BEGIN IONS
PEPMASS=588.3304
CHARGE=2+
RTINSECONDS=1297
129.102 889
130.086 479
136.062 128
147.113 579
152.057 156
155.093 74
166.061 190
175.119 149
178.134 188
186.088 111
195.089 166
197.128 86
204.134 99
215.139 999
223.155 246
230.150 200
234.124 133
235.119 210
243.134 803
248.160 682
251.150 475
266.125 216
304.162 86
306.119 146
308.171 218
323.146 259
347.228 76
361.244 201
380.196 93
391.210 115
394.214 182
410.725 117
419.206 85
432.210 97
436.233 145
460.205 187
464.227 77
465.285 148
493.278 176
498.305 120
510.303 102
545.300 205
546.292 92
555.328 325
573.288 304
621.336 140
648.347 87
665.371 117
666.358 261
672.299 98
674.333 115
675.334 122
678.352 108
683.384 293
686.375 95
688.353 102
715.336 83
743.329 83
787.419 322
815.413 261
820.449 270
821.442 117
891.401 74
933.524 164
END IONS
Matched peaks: 129.102 = y1-H2O | 130.086 = y1-NH3 | 147.113 = y1 | 186.088 = int(QG) | 195.089 = int(GH) | 215.139 = a2 | 223.155 = int(LH-CO) | 230.150 = y2-H2O | 243.134 = b2 | 248.160 = y2 | 251.150 = int(LH) | 266.125 = int(HQ) | 308.171 = int(GHL) | 323.146 = int(HQG) | 361.244 = y3 | 410.725 = y7++ | 436.233 = int(LHQG) | 460.205 = int(HQGH) | 465.285 = a4 | 493.278 = b4 | 498.305 = y4 | 555.328 = y5 | 621.336 = b5 | 665.371 = y6-H2O | 666.358 = y6-NH3 | 678.352 = b6 | 683.384 = y6 | 787.419 = a7 | 815.413 = b7 | 820.449 = y7 | 933.524 = y8
Matches:
* LELHQGHLTK, probability 0.99
Modifications: none; Formula: C52H86N16O15; Monoisotopic mass: 1174.6459 Da; Precursor error: +0.3 ppm; From protein: ATP-dependent protease subunit HslV (hslV, B4F172); Organism: Proteus mirabilis
Looks chimeric with: REEEQAM[Oxidation]QAEIEER [z=3] - 175.119 = y1 | 304.162 = y2 | 546.292 = y4 | 672.299 = b5 | 675.334 = y5 | 743.329 = b6

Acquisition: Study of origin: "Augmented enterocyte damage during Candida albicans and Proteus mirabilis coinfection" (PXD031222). The study covers Candida albicans and Proteus mirabilis HI4320. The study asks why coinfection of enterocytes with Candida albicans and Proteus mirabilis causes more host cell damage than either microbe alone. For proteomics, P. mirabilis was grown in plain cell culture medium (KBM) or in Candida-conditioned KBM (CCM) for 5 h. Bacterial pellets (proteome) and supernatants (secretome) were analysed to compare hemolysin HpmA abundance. Pellets were bead-beaten in SDS lysis buffer; supernatants were concentrated on C4 SPE. Proteins were reduced, alkylated, acetone-precipitated and digested with trypsin/LysC. Nano-LC on a 50 cm C18 column, positive ESI, Q Exactive HF data-dependent Top15 HCD, label-free. Experimental condition: strain: HI4320; medium: KBM cell culture medium; treatment: none (unconditioned medium); time: 5 h. enzyme=trypsin. The instrument in this experiment was Q Exactive HF.